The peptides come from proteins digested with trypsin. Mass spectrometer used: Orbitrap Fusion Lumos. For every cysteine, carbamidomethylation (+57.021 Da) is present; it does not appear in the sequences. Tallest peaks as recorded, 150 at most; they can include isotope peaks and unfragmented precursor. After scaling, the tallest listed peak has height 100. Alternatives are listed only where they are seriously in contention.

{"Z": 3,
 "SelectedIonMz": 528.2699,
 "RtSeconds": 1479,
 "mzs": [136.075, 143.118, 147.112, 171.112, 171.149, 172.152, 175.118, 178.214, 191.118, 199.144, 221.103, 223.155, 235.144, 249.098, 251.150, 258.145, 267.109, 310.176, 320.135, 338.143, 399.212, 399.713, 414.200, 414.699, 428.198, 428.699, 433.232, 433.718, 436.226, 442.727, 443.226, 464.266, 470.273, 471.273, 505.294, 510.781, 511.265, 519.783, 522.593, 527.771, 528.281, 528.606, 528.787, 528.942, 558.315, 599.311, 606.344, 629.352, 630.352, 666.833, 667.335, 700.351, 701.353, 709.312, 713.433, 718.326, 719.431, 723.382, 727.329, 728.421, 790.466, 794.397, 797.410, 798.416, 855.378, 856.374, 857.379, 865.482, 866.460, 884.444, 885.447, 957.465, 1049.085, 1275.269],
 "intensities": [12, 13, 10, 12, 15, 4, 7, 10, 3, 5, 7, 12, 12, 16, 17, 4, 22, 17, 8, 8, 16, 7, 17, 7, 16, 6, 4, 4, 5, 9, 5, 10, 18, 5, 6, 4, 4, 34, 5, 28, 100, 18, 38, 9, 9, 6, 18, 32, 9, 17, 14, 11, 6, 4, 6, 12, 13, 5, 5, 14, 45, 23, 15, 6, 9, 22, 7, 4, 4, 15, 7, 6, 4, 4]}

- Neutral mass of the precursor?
  The expression (m/z − 1.00728) × 3 evaluates to 1581.788 Da.

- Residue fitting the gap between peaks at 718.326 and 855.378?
  The interval measures 137.052 and matches histidine (H), residue mass 137.059.

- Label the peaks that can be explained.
  y1 +R = 175.118; y4 +VFH = 558.315; y5 +A = 629.352; y6 +V = 728.421; y7 +H = 865.482; y11^2+ = 666.833; y12^2+ +L = 723.382; b2 +HL = 251.150; b6 = 718.326; b7 +H = 855.378; b7^2+ = 428.198; a2 = 223.155; parent-NH3^3+ = 522.593; b7^2+ M+1 = 428.699; y5 M+1 = 630.352; y11^2+ M+1 = 667.335

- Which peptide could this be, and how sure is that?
  HLHDSQHVAVFHR (99%)

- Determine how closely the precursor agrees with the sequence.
  The calculated value is m/z 528.2710, and the resulting error is -2.2 ppm.

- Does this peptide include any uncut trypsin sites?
  None.